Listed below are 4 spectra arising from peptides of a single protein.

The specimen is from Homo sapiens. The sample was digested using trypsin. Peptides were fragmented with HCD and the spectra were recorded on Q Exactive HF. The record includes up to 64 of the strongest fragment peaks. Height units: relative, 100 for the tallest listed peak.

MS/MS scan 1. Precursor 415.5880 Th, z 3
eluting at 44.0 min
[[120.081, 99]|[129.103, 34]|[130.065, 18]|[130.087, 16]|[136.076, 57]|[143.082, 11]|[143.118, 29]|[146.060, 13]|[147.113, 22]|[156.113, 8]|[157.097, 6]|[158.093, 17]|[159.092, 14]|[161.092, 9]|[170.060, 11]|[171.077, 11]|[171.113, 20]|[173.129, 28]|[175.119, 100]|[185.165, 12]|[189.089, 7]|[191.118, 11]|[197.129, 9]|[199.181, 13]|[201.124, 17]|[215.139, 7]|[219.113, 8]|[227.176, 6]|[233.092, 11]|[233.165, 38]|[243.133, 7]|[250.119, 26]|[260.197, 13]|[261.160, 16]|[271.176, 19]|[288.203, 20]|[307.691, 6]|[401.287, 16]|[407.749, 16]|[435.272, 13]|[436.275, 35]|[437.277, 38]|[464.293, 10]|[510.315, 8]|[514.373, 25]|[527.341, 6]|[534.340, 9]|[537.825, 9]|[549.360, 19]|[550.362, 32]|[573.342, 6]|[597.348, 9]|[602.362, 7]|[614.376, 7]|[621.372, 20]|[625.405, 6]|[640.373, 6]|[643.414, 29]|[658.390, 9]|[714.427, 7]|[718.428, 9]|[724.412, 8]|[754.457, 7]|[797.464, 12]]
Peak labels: {"120.081": "imm(F)", "143.118": "a2", "158.093": "y1-NH3", "171.113": "b2", "175.119": "y1", "307.691": "y5 2+", "407.749": "y7 2+", "464.293": "y8 2+", "510.315": "y4-NH3", "527.341": "y4", "537.825": "y9 2+", "573.342": "y10 2+", "597.348": "y5-NH3", "614.376": "y5", "797.464": "b8-H2O"}
Peptide candidates: {"VAFISLSPVRR": "99%"}

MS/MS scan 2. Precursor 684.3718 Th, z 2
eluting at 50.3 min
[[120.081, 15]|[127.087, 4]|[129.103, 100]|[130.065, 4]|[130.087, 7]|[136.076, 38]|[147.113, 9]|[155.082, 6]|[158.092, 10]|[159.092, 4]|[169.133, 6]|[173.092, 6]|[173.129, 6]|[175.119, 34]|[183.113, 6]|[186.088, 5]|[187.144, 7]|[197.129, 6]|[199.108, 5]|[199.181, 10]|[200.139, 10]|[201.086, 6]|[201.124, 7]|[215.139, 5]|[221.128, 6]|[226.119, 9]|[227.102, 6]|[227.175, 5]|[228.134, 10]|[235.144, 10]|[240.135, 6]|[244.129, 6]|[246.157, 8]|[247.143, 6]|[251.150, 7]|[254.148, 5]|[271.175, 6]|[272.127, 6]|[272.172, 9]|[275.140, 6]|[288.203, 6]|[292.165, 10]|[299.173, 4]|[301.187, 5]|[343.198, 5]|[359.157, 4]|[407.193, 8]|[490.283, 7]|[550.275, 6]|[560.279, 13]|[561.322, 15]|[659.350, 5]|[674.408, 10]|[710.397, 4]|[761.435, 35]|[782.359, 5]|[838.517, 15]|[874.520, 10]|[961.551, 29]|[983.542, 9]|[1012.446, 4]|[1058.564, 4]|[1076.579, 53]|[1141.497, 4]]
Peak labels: {"136.076": "imm(Y)", "158.092": "y1-NH3", "173.129": "internal SL-CO", "175.119": "y1", "183.113": "internal SL-H2O", "201.124": "internal SL", "244.129": "internal KD", "271.175": "y2-NH3", "275.140": "b2-NH3", "288.203": "y2", "292.165": "b2", "343.198": "internal SLAA", "407.193": "b3", "490.283": "y4", "561.322": "y5", "674.408": "y6", "761.435": "y7", "874.520": "y8", "961.551": "y9", "1058.564": "y10-H2O", "1076.579": "y10"}
Peptide candidates: {"YKDSLSLAAMIR": "99%"}

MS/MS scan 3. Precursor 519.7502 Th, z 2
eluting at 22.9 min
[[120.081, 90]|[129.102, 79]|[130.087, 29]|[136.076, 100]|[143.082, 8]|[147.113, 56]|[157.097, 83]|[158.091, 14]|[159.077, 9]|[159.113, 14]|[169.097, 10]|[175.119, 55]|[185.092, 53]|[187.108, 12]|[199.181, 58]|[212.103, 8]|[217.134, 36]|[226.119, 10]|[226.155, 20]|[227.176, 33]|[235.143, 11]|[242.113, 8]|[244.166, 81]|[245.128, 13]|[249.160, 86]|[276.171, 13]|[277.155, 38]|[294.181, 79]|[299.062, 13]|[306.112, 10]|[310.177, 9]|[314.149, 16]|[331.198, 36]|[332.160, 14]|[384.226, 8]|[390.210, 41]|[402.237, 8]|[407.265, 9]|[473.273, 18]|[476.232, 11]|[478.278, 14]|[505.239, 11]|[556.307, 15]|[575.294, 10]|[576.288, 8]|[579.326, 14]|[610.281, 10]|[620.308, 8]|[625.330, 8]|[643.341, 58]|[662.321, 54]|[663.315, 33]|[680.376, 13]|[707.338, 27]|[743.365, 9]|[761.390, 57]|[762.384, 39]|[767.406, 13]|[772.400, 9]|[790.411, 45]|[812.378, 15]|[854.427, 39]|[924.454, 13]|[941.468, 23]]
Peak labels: {"120.081": "imm(F)", "129.102": "y1-H2O", "130.087": "y1-NH3", "147.113": "y1", "157.097": "a2", "185.092": "b2", "226.155": "y2-H2O", "244.166": "y2", "306.112": "internal SM(+15.99)A", "314.149": "b3-H2O", "331.198": "y3", "332.160": "b3", "384.226": "y4-H2O", "402.237": "y4", "473.273": "y5", "476.232": "y9 2+", "556.307": "y6-CH4SO", "620.308": "y6", "643.341": "y7-CH4SO", "707.338": "y7", "790.411": "y8-CH4SO"}
Peptide candidates: {"SPFSM(+15.99)AASPK": "99%"}
Probable co-eluting peptide: IYVSANSGAR, 2+, precursor 519.27. Ions: y1 175.119, b2 277.155, y4 390.210, y6 575.294, y7 662.321, y8 761.390, y9 924.454

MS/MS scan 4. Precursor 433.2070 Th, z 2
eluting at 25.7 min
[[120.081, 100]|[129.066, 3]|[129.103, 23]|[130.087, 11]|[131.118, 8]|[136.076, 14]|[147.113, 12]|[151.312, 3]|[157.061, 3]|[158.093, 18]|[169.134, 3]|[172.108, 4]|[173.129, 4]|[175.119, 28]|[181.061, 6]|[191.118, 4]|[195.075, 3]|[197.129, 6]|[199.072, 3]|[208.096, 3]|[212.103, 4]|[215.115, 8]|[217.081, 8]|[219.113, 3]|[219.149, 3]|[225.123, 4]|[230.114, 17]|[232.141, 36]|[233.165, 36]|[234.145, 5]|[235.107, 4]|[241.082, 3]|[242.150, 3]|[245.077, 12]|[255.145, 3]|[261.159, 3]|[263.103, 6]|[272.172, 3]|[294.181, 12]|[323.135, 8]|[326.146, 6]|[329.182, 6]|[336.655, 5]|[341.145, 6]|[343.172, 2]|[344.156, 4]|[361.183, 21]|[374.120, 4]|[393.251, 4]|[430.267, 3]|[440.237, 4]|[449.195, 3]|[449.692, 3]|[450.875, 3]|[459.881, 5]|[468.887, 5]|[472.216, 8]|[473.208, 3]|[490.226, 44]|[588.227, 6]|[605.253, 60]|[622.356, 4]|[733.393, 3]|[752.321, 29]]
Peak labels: {"120.081": "imm(F)", "158.093": "y1-NH3", "175.119": "y1", "215.115": "y2-NH3", "217.081": "internal DE-CO", "232.141": "y2", "233.165": "a2", "235.107": "internal FD-CO", "245.077": "internal DE", "261.159": "b2", "263.103": "internal FD", "343.172": "y3-H2O", "344.156": "y3-NH3", "361.183": "y3", "374.120": "internal DEE", "472.216": "y4-H2O", "490.226": "y4", "588.227": "y5-NH3", "605.253": "y5", "752.321": "y6"}
Peptide candidates: {"LFDEEGR": "99%"}

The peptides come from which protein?
Ubinuclein-2 (UBN2, Q6ZU65).

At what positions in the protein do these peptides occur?
VAFISLSPVRR (7-17), YKDSLSLAAMIR (318-329), LFDEEGR (469-475), SPFSMAASPK (1029-1038).

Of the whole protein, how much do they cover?
40 of 1347 residues; coverage 3%.